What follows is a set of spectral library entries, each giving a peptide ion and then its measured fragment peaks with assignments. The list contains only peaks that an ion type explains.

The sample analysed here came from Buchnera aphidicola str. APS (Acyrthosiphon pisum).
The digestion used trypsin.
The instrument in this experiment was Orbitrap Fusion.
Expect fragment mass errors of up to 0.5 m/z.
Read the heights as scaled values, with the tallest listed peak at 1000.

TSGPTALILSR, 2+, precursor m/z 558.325
175.16 : 291 [y1]
375.21 : 282 [y3]
435.87 : 462 [y8 2+]
488.43 : 687 [y4]
601.53 : 881 [y5]
672.61 : 879 [y6]
773.60 : 763 [y7]
870.62 : 364 [y8]
927.71 : 1000 [y9]
928.75 : 307 [y9 iso1]
P(correct): 99%